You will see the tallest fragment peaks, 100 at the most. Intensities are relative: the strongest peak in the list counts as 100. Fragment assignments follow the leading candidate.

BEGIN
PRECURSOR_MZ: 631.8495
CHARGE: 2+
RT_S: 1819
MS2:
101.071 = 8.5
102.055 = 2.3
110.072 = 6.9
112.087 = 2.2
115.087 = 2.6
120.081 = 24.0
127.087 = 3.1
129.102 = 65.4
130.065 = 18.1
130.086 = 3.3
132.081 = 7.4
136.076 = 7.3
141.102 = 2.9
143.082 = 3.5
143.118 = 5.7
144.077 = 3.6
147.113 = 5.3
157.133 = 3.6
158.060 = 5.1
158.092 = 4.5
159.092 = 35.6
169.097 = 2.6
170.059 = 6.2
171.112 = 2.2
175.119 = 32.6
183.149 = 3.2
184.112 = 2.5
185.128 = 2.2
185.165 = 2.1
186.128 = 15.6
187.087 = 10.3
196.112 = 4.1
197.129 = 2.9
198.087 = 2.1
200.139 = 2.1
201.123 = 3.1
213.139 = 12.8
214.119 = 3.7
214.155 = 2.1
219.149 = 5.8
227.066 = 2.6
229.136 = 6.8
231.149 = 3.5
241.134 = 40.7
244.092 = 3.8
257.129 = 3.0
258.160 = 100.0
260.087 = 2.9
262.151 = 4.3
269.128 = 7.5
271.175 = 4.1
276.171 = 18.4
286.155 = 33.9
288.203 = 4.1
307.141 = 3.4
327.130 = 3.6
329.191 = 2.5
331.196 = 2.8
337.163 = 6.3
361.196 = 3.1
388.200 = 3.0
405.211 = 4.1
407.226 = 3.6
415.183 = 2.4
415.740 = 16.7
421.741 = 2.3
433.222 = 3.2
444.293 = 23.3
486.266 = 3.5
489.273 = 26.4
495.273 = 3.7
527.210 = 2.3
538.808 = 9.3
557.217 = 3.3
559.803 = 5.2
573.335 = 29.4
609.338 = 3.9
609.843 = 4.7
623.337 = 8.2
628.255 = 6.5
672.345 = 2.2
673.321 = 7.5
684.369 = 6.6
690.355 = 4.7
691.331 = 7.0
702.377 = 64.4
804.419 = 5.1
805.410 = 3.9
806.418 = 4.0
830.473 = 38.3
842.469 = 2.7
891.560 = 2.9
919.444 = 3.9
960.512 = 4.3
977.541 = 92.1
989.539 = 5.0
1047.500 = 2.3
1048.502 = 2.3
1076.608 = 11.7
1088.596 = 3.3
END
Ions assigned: imm(E) (102.055), imm(R-NH3) (112.087), imm(F) (120.081), y(1)-NH3 (158.092), imm(W) (159.092), y(1) (175.119), a(2) (258.160), y(2)-NH3 (271.175), int(FK) (276.171), b(2) (286.155), y(2) (288.203), int(FKE) (405.211), y(7)-NH3^2+ (407.226), int(EEGV) (415.183), y(7)^2+ (415.740), b(3) (433.222), y(4) (444.293), y(8)^2+ (489.273), y(9)^2+ (538.808), y(5) (573.335), p-NH3^2+ (623.337), b(5)-H2O (672.345), y(6)-H2O (684.369), b(5) (690.355), y(6) (702.377), y(7) (830.473), y(8)-NH3 (960.512), y(8) (977.541), y(9) (1076.608)
Top candidate: WVFKEEGVLR (prob. 0.99)
Modifications: none | Chemical formula: C60H91N15O15 | Share of listed intensity explained: 59% | Source protein: Dolichyl-diphosphooligosaccharide--protein glycosyltransferase 48 kDa subunit (DDOST, P39656) | Measured neutral mass: 1261.684 Da

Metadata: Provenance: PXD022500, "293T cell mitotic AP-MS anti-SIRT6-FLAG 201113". Taxonomy: Homo sapiens. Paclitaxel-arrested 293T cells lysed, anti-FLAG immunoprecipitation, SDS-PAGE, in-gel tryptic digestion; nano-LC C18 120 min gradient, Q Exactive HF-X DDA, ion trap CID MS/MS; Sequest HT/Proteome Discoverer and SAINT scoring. The sample: strain: HEK293T; material: cells; treatment: paclitaxel (mitotic arrest); time: mitosis; medium: DMEM with 10% fetal bovine serum; extract: anti-FLAG immunoprecipitation, in-gel digest. Cleaved with trypsin. Ion dissociation was performed by HCD.